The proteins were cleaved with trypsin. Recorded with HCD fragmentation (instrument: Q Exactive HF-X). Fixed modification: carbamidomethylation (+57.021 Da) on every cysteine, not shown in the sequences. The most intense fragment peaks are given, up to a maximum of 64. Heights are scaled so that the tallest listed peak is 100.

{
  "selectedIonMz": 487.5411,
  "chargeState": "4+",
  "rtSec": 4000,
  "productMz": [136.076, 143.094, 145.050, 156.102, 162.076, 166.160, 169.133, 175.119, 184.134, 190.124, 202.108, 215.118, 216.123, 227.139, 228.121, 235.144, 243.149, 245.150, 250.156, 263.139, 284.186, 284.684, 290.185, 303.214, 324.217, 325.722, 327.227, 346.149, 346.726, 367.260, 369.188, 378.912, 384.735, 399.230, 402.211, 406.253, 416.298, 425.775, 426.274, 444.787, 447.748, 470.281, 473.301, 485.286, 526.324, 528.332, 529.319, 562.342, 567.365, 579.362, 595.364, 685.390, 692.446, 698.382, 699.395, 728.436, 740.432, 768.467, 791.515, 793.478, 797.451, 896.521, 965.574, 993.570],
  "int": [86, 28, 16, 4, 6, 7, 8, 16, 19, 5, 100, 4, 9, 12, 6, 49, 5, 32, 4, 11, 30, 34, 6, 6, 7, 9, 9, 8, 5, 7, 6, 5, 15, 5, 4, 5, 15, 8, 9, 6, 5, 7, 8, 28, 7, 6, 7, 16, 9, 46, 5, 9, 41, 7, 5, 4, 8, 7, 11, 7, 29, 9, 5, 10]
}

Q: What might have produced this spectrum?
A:
1. YVVLRELEGPVLYLKR (prob. 0.99)

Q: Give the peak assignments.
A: [(136.076, "Y immonium"), (175.119, "y1"), (235.144, "a2"), (263.139, "b2"), (290.185, "y4(2+)"), (303.214, "y2"), (346.726, "y5(2+)"), (416.298, "y3"), (444.787, "y7(2+)"), (473.301, "y8(2+)"), (529.319, "y13(3+)"), (562.342, "y14(3+)"), (579.362, "y4"), (595.364, "y15(3+)"), (692.446, "y5"), (791.515, "y6"), (793.478, "y13(2+)")]

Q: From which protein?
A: Profilin (PFN1, D8LT76), residues 86 to 101.

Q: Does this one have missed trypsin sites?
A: Uncut after R5 and K15; total 2.

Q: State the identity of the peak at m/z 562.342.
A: It is y14(3+) at m/z 562.342: the last 14 residues (VLRELEGPVLYLKR), charge 3+.